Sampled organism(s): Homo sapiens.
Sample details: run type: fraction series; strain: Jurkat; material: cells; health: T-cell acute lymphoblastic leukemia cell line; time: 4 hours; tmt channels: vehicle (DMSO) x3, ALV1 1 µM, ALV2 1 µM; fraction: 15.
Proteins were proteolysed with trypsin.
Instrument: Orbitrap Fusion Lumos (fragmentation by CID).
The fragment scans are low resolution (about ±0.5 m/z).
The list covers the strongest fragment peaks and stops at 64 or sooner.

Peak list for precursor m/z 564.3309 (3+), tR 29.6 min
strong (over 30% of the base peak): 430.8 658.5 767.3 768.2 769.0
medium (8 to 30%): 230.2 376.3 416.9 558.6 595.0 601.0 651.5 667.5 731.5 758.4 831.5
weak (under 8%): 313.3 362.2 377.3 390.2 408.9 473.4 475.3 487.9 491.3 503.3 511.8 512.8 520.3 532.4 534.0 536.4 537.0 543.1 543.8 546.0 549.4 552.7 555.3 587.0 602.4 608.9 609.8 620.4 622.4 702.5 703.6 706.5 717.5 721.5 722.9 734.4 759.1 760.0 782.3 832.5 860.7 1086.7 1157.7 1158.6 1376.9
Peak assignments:
376.3: y1 +K(tmt)
491.3: y2 +D
620.4: y3 +E
734.4: y4 +N
831.5: y5 +P
595.0: y6++ +K(tmt)
651.5: y7++ +I
390.2: b1 +(tmt)-C(cam)
503.3: b2 +I
860.7: b3 +K(tmt)
430.8: b3++
536.4: b5++ +PN
601.0: b6++ +E
658.5: b7++ +D
362.2: a1
475.3: a2
558.6: precursor-H2O+++
377.3: y1 M+1
832.5: y5 M+1
Interpretation: (tmt)-C(cam)IK(tmt)PNEDK(tmt)
Certainty: 0.99
Modifications: a TMT 6/10/11-plex tag on the N-terminus, carbamidomethylation on C1, a TMT 6/10/11-plex tag on K3 and a TMT 6/10/11-plex tag on K8 | Precursor mass error: +1.0 ppm | Share of listed intensity explained: 39% | Cleavages seen: 7 of 7 | Protein match: Unconventional myosin-Ig (MYO1G, B0I1T2) | Residues: 601-608 | Organism: Homo sapiens | Neutral mass: 1689.971 Da